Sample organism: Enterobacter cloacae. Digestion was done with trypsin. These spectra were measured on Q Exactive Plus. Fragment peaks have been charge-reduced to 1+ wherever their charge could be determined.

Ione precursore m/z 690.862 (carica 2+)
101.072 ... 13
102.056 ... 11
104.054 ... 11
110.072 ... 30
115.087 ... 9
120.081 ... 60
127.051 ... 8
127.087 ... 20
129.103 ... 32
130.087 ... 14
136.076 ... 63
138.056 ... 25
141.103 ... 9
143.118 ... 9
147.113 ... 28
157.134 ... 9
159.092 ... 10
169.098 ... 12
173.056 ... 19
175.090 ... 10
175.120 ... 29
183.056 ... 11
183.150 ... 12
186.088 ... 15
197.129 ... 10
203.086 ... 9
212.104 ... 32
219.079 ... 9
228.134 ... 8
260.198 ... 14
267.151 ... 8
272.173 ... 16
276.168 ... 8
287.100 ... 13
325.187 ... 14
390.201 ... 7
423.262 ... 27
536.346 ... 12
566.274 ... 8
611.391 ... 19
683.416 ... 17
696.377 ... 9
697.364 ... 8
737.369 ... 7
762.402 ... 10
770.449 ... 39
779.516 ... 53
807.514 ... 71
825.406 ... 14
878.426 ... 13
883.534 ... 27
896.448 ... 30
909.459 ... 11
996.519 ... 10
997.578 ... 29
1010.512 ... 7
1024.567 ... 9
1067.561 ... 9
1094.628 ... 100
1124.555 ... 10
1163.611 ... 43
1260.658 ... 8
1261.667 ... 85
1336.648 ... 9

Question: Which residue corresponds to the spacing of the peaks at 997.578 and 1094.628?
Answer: A gap of 97.050 fits proline (P), residue mass 97.053.

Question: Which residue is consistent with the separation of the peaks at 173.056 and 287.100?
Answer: The observed gap, 114.044, agrees with the residue mass of asparagine (N), 114.043.

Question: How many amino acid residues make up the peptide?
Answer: Residue count: 12.

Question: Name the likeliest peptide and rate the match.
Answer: DGNPNLSFIYLK (prob. 0.99)

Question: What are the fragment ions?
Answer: 120.08 is immonium F; 129.10 is y1-H2O; 130.09 is y1-NH3; 136.08 is immonium Y; 147.11 is y1; 173.06 is b2; 260.20 is y2; 287.10 is b3; 325.19 is PNL internal; 423.26 is y3; 536.35 is y4; 683.42 is y5; 770.45 is y6; 883.53 is y7; 997.58 is y8; 1094.63 is y9

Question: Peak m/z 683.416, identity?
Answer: m/z 683.416 is labelled y5, which refers to the last 5 residues (FIYLK), charge 1+.

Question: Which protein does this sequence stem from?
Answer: Gluconokinase (DN595_23975, A0AB37VBD2), residues 100 to 111 (shared; other genes: 4).

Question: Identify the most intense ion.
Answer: For m/z 1094.628, the assignment is y9: the last 9 residues (PNLSFIYLK), charge 1+.

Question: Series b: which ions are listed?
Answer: b2 and b3.